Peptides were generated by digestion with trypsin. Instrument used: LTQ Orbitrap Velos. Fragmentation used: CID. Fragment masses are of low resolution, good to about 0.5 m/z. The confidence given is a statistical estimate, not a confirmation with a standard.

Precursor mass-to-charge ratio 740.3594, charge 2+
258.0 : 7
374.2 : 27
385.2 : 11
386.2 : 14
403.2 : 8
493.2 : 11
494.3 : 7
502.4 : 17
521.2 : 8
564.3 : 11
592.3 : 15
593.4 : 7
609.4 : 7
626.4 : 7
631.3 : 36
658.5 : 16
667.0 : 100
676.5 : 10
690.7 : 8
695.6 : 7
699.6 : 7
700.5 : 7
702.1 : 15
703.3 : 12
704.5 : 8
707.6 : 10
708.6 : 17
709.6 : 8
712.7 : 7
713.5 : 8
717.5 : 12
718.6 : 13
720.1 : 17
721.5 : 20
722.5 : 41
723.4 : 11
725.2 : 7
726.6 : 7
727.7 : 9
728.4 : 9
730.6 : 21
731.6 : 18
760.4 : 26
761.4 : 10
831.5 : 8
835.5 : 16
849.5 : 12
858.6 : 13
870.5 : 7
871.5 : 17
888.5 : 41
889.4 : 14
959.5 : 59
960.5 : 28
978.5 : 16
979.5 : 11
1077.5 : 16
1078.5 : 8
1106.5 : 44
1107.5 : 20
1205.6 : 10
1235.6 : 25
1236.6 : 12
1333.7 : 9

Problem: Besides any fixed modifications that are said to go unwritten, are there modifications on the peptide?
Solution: None to report.

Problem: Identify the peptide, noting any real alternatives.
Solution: FPEFAQEEVQQK
Estimated confidence: high, 99%

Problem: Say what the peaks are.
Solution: 403.2 -> y3; 502.4 -> y4; 631.3 -> y5; 760.4 -> y6; 888.5 -> y7; 959.5 -> y8; 1106.5 -> y9; 1235.6 -> y10; 667.0 -> y11²⁺; 374.2 -> b3; 521.2 -> b4; 592.3 -> b5; 849.5 -> b7; 978.5 -> b8; 1077.5 -> b9; 1205.6 -> b10; 1333.7 -> b11; 258.0 -> y2-NH3; 385.2 -> y3-H2O; 386.2 -> y3-NH3; 870.5 -> y7-H2O; 609.4 -> y10-H2O²⁺; 831.5 -> b7-H2O; 493.2 -> a4; 564.3 -> a5; 593.4 -> b5 iso1; 761.4 -> y6 iso1; 889.4 -> y7 iso1; 960.5 -> y8 iso1; 979.5 -> b8 iso1; 1078.5 -> b9 iso1; 1107.5 -> y9 iso1; 1236.6 -> y10 iso1